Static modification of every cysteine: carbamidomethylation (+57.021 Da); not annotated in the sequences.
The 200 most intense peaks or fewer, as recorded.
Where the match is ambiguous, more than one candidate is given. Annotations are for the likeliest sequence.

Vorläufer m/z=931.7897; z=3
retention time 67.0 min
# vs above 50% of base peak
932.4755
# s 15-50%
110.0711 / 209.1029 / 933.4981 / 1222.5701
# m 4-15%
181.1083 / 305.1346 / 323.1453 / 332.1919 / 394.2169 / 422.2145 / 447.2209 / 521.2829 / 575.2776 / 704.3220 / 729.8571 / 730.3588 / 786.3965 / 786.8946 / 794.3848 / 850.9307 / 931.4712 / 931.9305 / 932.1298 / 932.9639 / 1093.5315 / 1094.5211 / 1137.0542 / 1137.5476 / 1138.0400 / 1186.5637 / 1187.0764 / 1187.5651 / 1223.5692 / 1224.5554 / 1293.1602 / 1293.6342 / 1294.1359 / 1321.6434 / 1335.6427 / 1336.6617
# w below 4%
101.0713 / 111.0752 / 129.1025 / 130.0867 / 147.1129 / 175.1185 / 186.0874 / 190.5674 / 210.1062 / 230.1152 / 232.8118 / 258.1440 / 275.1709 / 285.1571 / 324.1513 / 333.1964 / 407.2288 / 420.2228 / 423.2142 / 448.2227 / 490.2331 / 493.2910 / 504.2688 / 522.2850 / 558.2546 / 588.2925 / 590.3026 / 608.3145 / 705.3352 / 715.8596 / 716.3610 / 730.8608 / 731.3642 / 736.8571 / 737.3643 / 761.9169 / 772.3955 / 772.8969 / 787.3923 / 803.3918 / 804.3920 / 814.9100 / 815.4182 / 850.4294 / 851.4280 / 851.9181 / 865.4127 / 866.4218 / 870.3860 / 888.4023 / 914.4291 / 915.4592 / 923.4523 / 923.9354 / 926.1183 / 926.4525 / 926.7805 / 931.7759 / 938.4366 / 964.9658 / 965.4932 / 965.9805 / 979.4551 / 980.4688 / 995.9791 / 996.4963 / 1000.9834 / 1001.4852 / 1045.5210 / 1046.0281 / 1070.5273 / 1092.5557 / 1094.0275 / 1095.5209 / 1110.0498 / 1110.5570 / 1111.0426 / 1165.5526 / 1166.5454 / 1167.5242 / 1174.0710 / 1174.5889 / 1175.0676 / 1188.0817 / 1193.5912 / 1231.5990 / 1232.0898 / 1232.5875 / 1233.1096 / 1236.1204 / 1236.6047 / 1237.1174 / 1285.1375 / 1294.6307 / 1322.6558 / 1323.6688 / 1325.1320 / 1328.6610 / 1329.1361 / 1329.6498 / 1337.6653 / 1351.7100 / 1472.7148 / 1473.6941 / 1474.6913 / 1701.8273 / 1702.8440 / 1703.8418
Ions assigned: 101.07: imm(Q); 110.07: imm(H); 111.08: imm(H) isotope; 129.10: y(1)-H2O; 130.09: y(1)-NH3; 147.11: y(1); 181.11: a(2); 186.09: int(AN); 209.10: b(2); 210.11: b(2) isotope; 230.12: int(TQ); 258.14: y(2)-NH3; 275.17: y(2); 285.16: int(ANV); 305.13: b(3)-H2O; 323.15: b(3); 324.15: b(3) isotope; 332.19: y(3); 333.20: y(3) isotope; 394.22: a(4); 422.21: b(4); 423.21: b(4) isotope; 447.22: y(4); 448.22: y(4) isotope; 490.23: b(11)(2+); 493.29: a(5); 521.28: b(5); 522.29: b(5) isotope; 558.25: y(5)-NH3; 575.28: y(5); 588.29: b(13)-H2O(2+); 590.30: b(6)-H2O; 608.31: b(6); 704.32: y(6); 729.86: b(15)(2+); 730.36: b(15)(2+) isotope; 730.86: b(15)(2+) 2nd isotope; 731.36: b(15)(2+) 3rd isotope; 736.86: y(13)(2+); 737.36: y(13)(2+) isotope; 786.40: b(16)(2+); 786.89: b(16)(2+) isotope; 787.39: b(16)(2+) 2nd isotope; 794.38: b(8); 803.39: y(7); 804.39: y(7) isotope; 814.91: b(17)(2+); 815.42: b(17)(2+) isotope; 850.43: b(18)(2+); 850.93: b(18)(2+) isotope; 851.43: b(18)(2+) 2nd isotope; 865.41: b(9); 866.42: b(9) isotope; 914.43: y(8)-NH3; 923.45: b(19)-NH3(2+); 926.12: p-NH3(3+); 926.45: p-NH3(3+) isotope; 926.78: p-NH3(3+) 2nd isotope; 964.97: y(18)(2+); 979.46: b(11); 995.98: b(20)(2+); 1045.52: b(21)(2+); 1046.03: b(21)(2+) isotope; 1092.56: b(12); 1093.53: y(21)(2+); 1094.03: y(21)(2+) isotope; 1094.52: y(9); 1095.52: y(9) isotope; 1110.05: b(22)(2+); 1110.56: b(22)(2+) isotope; 1137.05: y(22)(2+); 1137.55: y(22)(2+) isotope; 1138.04: y(22)(2+) 2nd isotope; 1165.55: y(10); 1174.07: b(23)(2+); 1186.56: y(23)(2+); 1193.59: b(13); 1222.57: y(11); 1223.57: y(11) isotope; 1231.60: b(24)(2+); 1232.09: b(24)(2+) isotope; 1232.59: b(24)(2+) 2nd isotope; 1236.12: y(24)(2+); 1321.64: b(14); 1322.66: b(14) isotope; 1323.67: b(14) 2nd isotope; 1328.66: y(26)(2+); 1335.64: y(12); 1472.71: y(13); 1701.83: y(15); 1702.84: y(15) isotope; 1703.84: y(15) 2nd isotope
Candidate peptides:
  HANVVSGEAGGITQHIGAYQVEQN[+0.9840]GQK (confidence 99%)
Mods: deamidation on N24; Calculated monoisotopic mass: 2792.3478 Da; Precursor error: -0.2 ppm; Bond coverage: 23 of 26; Precursor neutral mass: 2792.347 Da; Order taken from the database: G7-E8, Y19-Q20

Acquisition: Digestion of the proteins employed trypsin. MS2 spectra: HCD, acquired on Orbitrap Exploris 480.